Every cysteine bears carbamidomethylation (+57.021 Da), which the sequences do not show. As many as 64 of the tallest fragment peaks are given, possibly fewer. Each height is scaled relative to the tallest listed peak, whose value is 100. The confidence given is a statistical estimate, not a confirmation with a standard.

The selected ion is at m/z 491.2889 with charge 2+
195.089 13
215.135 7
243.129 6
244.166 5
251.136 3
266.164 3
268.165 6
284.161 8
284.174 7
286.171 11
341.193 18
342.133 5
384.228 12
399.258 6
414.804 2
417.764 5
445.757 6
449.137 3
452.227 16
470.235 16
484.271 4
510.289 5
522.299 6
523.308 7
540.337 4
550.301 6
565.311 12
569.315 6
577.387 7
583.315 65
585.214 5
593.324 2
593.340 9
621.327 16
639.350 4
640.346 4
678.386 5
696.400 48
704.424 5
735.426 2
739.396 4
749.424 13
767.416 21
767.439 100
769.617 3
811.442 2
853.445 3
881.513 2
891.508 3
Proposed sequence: TLAILEGHK
Confidence in the match: 0.99
Error: -2.3 ppm
Backbone bonds with an ion: 6 of 8
Source protein: Ribosome biogenesis protein YTM1 (YTM1, Q12024)
Location: 200-208
Precursor neutral mass: 980.563 Da
Fragment assignments: 215.135 -> b2, 268.165 -> b3-H2O, 284.174 -> y2, 286.171 -> b3, 341.193 -> y3, 384.228 -> y7²⁺, 399.258 -> b4, 452.227 -> y4-H2O, 470.235 -> y4, 565.311 -> y5-H2O, 583.315 -> y5, 678.386 -> y6-H2O, 696.400 -> y6, 749.424 -> y7-H2O, 767.439 -> y7

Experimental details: Biological source: Saccharomyces cerevisiae. Vacuoles isolated from stationary-phase yeast cells; label-free LC-MS/MS acquired on Orbitrap Eclipse and timsTOF Pro for cross-validation. Experimental condition: strain: BY4741; material: isolated vacuoles; genotype: wild type; time: stationary phase. Digestion of the proteins employed trypsin.